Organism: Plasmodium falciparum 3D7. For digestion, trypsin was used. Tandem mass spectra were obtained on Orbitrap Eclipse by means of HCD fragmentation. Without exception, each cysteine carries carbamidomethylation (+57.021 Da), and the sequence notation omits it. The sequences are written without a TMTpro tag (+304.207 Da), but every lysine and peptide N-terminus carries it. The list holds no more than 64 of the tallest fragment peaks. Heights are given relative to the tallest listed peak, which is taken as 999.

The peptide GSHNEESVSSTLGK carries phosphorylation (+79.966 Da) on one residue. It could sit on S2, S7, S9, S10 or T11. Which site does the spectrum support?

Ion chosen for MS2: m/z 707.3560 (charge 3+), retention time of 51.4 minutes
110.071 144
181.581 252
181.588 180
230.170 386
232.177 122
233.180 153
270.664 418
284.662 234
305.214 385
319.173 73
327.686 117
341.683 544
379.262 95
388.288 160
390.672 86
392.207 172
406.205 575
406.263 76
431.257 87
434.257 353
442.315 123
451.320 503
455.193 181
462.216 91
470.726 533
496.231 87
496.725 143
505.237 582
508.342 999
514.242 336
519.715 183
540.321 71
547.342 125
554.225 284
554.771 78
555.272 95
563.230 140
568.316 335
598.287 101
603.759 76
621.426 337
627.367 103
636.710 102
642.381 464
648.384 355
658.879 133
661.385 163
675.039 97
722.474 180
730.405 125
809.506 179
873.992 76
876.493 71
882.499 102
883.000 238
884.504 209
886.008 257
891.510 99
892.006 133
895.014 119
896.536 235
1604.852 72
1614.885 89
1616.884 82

It is S2, and not S7, that fits b4^2+ at 390.672, b5^2+ at 455.193 and b6^2+ at 519.715. The modification must be on S2, not on S9, to fit b5^2+ at 455.193, b6^2+ at 519.715 and y6 at 896.536. b5^2+ at 455.193, b6^2+ at 519.715 and y6 at 896.536 can be matched with the modification on S2, but not with it on S10. The modification sits at S2, so the peptide is GS(ph)HNEESVSSTLGK.

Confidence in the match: confident, 99%
Labelled peaks:
110.071 immonium H
284.662 b3-98^2+
305.214 intact tag
341.683 b4-98^2+
390.672 b4^2+
406.205 b5-98^2+
431.257 b2-98
451.320 y1
455.193 b5^2+
470.726 b6-98^2+
508.342 y2
514.242 b7-98^2+
519.715 b6^2+
554.225 b7-18^2+
563.230 b7^2+
568.316 b3-98
603.759 b8-18^2+
621.426 y3
722.474 y4
809.506 y5
896.536 y6